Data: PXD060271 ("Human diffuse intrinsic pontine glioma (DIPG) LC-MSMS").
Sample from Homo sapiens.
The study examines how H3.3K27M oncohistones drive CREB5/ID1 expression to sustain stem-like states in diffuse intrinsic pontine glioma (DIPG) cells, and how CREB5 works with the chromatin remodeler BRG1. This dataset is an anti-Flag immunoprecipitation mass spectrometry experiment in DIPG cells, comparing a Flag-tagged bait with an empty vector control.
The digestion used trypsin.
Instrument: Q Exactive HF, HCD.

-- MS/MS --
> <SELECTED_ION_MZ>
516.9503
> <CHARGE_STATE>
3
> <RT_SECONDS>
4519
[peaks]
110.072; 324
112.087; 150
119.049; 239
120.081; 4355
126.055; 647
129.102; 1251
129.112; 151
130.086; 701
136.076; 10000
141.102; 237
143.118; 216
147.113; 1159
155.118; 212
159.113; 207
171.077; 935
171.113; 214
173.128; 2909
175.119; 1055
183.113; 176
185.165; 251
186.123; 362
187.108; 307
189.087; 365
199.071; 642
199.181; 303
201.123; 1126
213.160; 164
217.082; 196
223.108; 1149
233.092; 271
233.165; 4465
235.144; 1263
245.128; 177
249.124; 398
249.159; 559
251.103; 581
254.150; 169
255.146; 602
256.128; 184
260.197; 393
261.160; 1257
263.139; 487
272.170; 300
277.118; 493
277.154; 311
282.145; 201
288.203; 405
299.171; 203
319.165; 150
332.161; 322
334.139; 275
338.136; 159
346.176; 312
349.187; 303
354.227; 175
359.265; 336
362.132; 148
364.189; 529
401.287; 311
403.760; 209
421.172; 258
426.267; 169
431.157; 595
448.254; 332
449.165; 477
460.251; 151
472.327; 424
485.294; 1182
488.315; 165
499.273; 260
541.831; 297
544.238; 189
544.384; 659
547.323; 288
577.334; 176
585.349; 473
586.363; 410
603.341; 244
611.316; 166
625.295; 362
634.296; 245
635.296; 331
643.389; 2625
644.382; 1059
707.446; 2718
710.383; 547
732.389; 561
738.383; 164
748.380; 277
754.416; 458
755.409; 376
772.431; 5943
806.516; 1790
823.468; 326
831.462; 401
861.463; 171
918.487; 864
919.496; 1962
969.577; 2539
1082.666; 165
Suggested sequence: ESYSIYVYK[Carbamidomethyl]VLK, 90%
Mods: carbamidomethylation on K9 | Molecular formula: C74H113N15O21 | Calculated mass: 1547.8235 Da | Precursor mass error: +3.6 ppm | Explained intensity: 36% | Backbone bonds with an ion: 10 of 11 | Neutral mass: 1547.829 Da | Residues the ladder does not order: E1-S2
Annotated peaks: 147.113 is y1 | 260.197 is y2 | 359.265 is y3 | 544.384 is y4 | 707.446 is y5 | 354.227 is y5++ | 806.516 is y6 | 403.760 is y6++ | 969.577 is y7 | 485.294 is y7++ | 1082.666 is y8 | 541.831 is y8++ | 585.349 is y9++ | 217.082 is b2 | 129.102 is y1-H2O | 130.086 is y1-NH3 | 199.071 is b2-H2O | 362.132 is b3-H2O | 449.165 is b4-H2O | 189.087 is a2 | 338.136 is int. SYS | 346.176 is int. YSI-H2O | 364.189 is int. YSI | 448.254 is int. VYK[Carbamidomethyl] | 547.323 is int. VYK[Carbamidomethyl]V | 611.316 is int. YVYK[Carbamidomethyl] | 136.076 is immonium Y